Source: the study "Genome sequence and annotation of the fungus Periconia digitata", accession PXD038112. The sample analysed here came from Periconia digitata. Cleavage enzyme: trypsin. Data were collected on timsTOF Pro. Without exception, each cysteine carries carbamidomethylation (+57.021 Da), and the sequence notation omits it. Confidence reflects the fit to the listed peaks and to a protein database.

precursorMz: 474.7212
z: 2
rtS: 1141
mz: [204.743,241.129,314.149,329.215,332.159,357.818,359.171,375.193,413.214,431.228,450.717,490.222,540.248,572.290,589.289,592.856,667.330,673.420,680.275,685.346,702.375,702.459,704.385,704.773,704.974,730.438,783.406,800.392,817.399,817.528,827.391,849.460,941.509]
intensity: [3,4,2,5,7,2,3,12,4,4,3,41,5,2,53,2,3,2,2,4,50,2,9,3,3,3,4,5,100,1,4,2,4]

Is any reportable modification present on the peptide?
No, none.

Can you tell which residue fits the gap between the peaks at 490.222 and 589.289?
The residue matching the gap of 99.067 is valine (V), residue mass 99.068.

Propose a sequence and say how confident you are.
MDLVDAER
Confidence: 99%

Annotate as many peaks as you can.
a3 332.159; y3 375.193; y4 490.222; y5 589.289; y6-NH3 685.346; y6 702.375; y7 817.399

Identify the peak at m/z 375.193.
The peak at m/z 375.193 is the ion y3, which here means the last 3 residues (AER), charge 1+.

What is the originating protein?
dynamin GTPase (PDIGIT_LOCUS14191, A0A9W4UQB1), residues 424 to 431.

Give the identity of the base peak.
The peak at m/z 817.399 belongs to y7, i.e. the last 7 residues (DLVDAER), charge 1+.